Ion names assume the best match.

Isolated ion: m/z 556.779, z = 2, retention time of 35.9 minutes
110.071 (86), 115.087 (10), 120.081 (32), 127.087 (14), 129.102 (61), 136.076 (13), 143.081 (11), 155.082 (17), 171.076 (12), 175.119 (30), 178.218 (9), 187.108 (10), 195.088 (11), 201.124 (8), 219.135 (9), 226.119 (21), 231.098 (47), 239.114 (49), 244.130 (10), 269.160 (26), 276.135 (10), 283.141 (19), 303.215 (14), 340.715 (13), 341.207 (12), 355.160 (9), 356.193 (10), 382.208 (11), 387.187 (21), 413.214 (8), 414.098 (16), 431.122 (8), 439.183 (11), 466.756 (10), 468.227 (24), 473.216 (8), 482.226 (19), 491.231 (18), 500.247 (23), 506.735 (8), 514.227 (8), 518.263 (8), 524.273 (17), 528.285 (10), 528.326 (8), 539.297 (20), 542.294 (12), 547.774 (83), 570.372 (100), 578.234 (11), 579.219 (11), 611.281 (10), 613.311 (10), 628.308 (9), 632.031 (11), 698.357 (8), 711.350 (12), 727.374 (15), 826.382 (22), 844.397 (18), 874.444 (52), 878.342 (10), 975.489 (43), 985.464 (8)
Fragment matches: y(2) (269.160) | y(3) (356.193) | y(4) (413.214) | y(5) (500.247) | y(6) (628.308) | y(7) (727.374) | y(8) (874.444) | y(9) (975.489) | b(2) (239.114) | b(5) (613.311) | b(8) (844.397) | b(9)^2 (491.231) | y(6)-17 (611.281) | b(8)-18 (826.382) | b(9)-18^2 (482.226) | parent-18^2 (547.774) | imm(H) (110.071) | imm(F) (120.081)
Best hit: HTFVQSGSHL [almost certain, 99%]
Formula: C49H73N15O15; Theoretical neutral mass: 1111.5411 Da; Intensity explained: 42%; Bond coverage: 9 of 9; Source protein: Catalase (CAT, P04040); Precursor neutral mass: 1111.543 Da; Order not fixed by the main ion series: none

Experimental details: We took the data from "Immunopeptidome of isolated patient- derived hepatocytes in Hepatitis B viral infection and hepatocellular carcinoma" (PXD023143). Taxonomy: Homo sapiens. Sample details: extract: HLA-I bound peptides (immunoprecipitation). These peptides were analyzed without prior protease digestion. Data were collected with HCD fragmentation on Orbitrap Fusion Lumos.